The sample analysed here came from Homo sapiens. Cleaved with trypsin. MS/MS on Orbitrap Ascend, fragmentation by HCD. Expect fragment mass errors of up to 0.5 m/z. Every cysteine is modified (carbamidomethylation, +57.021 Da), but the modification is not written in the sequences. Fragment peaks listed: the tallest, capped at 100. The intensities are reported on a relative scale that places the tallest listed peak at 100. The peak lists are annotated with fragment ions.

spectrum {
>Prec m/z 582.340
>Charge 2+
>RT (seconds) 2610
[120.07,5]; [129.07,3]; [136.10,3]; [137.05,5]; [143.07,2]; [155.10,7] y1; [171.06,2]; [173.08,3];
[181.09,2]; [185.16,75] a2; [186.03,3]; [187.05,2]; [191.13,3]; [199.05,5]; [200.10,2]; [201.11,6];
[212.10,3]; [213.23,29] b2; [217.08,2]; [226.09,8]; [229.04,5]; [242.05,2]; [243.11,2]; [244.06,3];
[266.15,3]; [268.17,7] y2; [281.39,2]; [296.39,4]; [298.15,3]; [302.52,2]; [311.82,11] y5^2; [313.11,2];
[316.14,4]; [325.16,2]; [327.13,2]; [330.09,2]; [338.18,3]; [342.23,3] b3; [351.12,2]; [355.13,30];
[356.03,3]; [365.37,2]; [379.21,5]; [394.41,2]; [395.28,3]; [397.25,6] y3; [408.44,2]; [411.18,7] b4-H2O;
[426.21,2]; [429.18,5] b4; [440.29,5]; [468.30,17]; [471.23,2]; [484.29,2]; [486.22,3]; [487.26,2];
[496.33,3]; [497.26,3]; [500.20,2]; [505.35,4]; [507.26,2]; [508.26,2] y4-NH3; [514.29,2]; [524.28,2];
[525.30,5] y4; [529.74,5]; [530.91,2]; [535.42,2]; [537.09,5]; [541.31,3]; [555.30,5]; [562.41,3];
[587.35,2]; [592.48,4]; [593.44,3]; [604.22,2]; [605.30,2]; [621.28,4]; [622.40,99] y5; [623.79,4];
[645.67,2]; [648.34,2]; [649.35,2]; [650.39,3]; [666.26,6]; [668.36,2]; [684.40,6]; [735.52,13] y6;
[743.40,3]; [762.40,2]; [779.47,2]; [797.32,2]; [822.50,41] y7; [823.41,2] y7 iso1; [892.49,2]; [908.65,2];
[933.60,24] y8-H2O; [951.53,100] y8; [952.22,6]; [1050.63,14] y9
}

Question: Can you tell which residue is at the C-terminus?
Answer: Lysine [K].

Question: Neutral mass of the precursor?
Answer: Multiplying (m/z − 1.00728) by 2 gives a neutral mass of 1162.665 Da.

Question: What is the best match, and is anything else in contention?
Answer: LVESLPQEIK[Label:13C(6)15N(2)]
Chance of being right: 0.99
Competing matches: none close